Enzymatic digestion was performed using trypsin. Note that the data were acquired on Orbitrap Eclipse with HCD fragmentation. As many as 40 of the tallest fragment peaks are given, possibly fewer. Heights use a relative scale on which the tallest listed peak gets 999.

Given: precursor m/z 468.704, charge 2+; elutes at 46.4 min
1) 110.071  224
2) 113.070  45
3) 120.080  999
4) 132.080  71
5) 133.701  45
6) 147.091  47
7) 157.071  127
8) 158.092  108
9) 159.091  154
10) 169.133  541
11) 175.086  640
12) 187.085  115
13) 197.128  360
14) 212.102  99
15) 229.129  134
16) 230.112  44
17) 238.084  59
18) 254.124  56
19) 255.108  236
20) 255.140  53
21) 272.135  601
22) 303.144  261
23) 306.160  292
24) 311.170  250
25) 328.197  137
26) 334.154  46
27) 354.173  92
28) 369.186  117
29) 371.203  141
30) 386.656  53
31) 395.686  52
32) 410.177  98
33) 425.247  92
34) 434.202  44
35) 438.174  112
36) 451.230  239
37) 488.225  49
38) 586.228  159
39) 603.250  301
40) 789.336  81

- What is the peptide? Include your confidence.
  FWDANHF (prob. 0.95)

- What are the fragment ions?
  303.144: y(2), 488.225: y(4), 603.250: y(5), 789.336: y(6), 334.154: b(2), 586.228: y(5)-NH3, 386.656: y(6)-NH3++, 306.160: a(2), 438.174: internal-DANH, 110.071: imm H, 120.080: imm F, 159.091: imm W

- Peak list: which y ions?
  y2, y4, y5 and y6.

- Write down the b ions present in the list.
  b2.

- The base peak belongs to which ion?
  Identity of m/z 120.080: imm F - the immonium ion of phenylalanine.